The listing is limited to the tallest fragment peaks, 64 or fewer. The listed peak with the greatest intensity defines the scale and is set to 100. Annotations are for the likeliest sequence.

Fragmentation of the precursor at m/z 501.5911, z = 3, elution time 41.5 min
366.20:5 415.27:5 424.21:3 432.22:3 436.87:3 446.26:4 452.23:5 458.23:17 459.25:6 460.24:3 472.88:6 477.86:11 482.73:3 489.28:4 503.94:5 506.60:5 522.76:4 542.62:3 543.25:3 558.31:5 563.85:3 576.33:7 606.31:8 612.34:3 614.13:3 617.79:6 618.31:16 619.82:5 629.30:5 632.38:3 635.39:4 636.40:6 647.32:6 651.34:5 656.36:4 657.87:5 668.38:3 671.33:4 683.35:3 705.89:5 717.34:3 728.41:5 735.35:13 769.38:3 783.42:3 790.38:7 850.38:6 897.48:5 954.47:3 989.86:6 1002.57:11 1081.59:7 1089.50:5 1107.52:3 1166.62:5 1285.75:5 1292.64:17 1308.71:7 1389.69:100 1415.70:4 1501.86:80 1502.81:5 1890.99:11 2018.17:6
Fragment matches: 459.25 = y3 +FHR, 606.31 = y4 +F, 735.35 = y5 +E, 850.38 = y6 +D, 1107.52 = y9 +GSL, 618.31 = y10^2+ +K, 1292.64 = y11 +G, 1389.69 = y12 +P, 897.48 = b9, 522.76 = b10^2+ +F, 717.34 = y5-18, 1089.50 = y9-18, 635.39 = b7-18
Proposed sequence: LPGKGSLDEFFHR (0.99)
Formula: C69H103N19O19; Error: -10.8 ppm; Intensity explained: 36%; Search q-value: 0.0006; Specificity: one end was not made by the enzyme

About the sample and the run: The biological material was derived from Sus scrofa domesticus. Sample conditions: material: wound fluid from dressing; time: 24 hours post infection (day 1); extract: endogenous peptides (30 kDa filtrate). Enzyme: trypsin. Spectra were acquired on timsTOF HT.